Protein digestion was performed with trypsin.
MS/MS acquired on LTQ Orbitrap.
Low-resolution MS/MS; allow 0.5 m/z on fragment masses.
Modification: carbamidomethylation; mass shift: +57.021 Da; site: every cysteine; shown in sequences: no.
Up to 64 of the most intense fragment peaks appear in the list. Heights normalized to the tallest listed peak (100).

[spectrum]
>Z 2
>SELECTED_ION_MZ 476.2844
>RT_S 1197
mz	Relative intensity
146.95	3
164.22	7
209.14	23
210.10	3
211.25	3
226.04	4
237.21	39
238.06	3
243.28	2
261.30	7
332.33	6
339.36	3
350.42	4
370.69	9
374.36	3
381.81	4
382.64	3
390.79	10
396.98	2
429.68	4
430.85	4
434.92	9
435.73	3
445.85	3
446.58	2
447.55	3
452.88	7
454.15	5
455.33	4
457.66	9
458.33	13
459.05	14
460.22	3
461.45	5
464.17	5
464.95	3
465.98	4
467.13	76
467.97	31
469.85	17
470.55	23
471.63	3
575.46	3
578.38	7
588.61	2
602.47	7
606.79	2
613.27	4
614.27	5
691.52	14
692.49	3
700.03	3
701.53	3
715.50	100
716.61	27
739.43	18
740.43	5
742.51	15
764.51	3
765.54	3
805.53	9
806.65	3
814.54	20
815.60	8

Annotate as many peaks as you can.
261.30 (y2+ +NK); 374.36 (y3+ +L); 602.47 (y5+ +EV); 715.50 (y6+ +I); 814.54 (y7+ +V); 237.21 (b2+ +HV); 350.42 (b3+ +I); 578.38 (b5+ +EV); 691.52 (b6+ +L); 805.53 (b7+ +N); 243.28 (y2-H2O+); 332.33 (b3-H2O+); 209.14 (a2+); 467.13 (prec-H2O++); 692.49 (b6+ 13C); 716.61 (y6+ 13C); 806.65 (b7+ 13C); 815.60 (y7+ 13C)

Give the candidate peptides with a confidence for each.
HVIEVLNK (confidence 99%)